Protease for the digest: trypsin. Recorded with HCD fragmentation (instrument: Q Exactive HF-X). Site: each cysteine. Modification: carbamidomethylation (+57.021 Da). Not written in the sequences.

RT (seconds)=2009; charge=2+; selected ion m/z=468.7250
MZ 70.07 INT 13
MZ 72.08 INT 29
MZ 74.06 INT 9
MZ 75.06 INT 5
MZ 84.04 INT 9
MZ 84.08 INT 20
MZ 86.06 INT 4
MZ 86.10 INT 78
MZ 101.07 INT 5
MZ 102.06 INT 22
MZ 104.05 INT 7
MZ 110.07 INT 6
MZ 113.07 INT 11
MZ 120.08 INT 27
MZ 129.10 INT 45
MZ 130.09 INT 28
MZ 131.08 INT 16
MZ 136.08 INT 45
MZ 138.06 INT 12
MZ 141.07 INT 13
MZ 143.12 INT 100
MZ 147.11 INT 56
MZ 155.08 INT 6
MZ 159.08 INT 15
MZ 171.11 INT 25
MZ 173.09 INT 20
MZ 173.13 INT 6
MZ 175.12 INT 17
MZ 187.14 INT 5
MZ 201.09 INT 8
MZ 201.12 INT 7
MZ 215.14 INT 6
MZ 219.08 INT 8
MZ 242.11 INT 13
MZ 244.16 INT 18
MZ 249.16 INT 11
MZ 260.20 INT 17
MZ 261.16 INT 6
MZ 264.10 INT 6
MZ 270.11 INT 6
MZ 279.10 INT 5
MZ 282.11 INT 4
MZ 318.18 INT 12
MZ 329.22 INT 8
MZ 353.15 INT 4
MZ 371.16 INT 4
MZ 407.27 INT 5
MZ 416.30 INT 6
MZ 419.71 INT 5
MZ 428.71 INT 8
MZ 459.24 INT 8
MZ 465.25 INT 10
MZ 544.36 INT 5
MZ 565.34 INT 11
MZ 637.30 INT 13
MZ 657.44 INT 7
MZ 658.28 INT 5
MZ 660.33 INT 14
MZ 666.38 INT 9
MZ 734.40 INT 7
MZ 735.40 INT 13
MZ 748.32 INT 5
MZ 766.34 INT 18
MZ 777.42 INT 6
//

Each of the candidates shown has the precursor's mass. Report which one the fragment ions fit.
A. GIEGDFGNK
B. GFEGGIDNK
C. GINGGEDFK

A fits best.

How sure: 99%
Fragment assignments:
- 84.04: imm E-H2O
- 84.08: imm K-NH3
- 86.10: imm L/I
- 102.06: imm E
- 120.08: imm F
- 129.10: y1-H2O
- 130.09: y1-NH3
- 143.12: a2
- 147.11: y1
- 171.11: b2
- 261.16: y2
- 318.18: y3
- 465.25: y4
- 637.30: y6
- 658.28: b7-H2O
- 748.32: y7-H2O
- 766.34: y7